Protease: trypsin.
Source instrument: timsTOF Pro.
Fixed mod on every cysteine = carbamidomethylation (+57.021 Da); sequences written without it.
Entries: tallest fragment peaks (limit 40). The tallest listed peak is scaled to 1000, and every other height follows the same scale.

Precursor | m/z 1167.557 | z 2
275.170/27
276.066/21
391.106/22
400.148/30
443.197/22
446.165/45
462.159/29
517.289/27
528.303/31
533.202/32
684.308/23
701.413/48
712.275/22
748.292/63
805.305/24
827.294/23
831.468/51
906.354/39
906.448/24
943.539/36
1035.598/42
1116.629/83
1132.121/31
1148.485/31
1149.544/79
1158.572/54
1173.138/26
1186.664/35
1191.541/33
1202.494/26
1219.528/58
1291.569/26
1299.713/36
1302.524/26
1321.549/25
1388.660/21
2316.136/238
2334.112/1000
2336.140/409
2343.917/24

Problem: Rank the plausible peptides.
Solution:
1. ADCVSSQGTELATALELAEIAGK, strong, 90%

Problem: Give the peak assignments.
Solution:
| m/z | ion |
|---|---|
| 275.170 | y3 |
| 446.165 | b4 |
| 517.289 | y5 |
| 533.202 | b5 |
| 701.413 | y7 |
| 748.292 | b7 |
| 805.305 | b8 |
| 906.354 | b9 |
| 943.539 | y9 |
| 1148.485 | b11 |
| 1158.572 | parent-18^2 |
| 1186.664 | y12 |
| 1202.494 | b12-17 |
| 1219.528 | b12 |

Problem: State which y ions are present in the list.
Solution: y3, y5, y7, y9 and y12.

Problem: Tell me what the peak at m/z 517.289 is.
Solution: The ion at m/z 517.289 is y5, corresponding to the last 5 residues (EIAGK), charge 1+.

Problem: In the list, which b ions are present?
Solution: b4, b5, b7, b8, b9, b11 and b12.

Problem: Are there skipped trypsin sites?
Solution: No, none.